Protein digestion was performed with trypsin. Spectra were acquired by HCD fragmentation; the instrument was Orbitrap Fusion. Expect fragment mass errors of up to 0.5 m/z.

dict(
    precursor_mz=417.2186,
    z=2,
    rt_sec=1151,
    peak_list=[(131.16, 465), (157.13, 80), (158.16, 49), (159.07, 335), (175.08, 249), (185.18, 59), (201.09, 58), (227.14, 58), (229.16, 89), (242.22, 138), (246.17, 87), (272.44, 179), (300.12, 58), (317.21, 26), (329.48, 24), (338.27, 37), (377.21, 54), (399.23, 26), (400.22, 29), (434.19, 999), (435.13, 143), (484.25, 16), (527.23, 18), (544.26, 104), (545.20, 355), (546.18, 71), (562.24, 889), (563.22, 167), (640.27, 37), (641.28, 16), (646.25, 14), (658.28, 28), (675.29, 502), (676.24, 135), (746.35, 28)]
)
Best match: SALQGMAR (near certain)
Theoretical neutral mass: 832.4225 Da | Intensity explained: 86% | Bond coverage: 7 of 7 | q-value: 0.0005 | Measured neutral mass: 832.423 Da | Stretches of unproven order: none
Identified fragments: 131.16 [a2]; 157.13 [y1-H2O]; 159.07 [b2]; 175.08 [y1]; 229.16 [y2-NH3]; 246.17 [y2]; 338.27 [y6++]; 377.21 [y3]; 400.22 [b4]; 434.19 [y4]; 435.13 [y4 M+1]; 544.26 [y5-H2O]; 545.20 [y5-NH3]; 546.18 [y5-NH3 M+1]; 562.24 [y5]; 563.22 [y5 M+1]; 658.28 [y6-NH3]; 675.29 [y6]; 676.24 [y6 M+1]; 746.35 [y7]